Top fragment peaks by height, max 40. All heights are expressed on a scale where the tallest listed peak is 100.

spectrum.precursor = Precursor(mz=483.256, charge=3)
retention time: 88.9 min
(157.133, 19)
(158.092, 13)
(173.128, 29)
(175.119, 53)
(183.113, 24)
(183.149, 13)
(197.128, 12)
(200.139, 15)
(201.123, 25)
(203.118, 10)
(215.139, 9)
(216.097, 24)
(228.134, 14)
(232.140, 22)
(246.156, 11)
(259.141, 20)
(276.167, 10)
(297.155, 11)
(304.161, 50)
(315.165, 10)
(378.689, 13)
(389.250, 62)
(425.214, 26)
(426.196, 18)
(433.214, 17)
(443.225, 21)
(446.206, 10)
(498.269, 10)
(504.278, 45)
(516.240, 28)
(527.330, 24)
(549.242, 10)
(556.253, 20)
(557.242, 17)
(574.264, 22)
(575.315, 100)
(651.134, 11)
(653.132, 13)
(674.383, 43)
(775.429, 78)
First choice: QVSQMVTVADLTR (prob. 99%)
Bonds covered: 11 of 12; Taxon: Ruegeria pomeroyi; Residues whose order the peaks leave open: Q1-V2
Explained peaks:
175.119: y1
276.167: y2
389.250: y3
504.278: y4
575.315: y5
674.383: y6
775.429: y7
228.134: b2
315.165: b3
443.225: b4
574.264: b5
158.092: y1-17
259.141: y2-17
297.155: b3-18
425.214: b4-18
426.196: b4-17
556.253: b5-18
557.242: b5-17
200.139: a2
173.128: internal VT-28
183.113: internal VT-18
197.128: internal LT-18
201.123: internal VT
215.139: internal LT
216.097: internal SQ
446.206: internal VSQM

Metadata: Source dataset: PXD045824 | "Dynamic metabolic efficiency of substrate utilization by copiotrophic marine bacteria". Species in the dataset: Alteromonas macleodii and Ruegeria pomeroyi DSS-3. The proteins were cleaved with trypsin. Run on Orbitrap Fusion.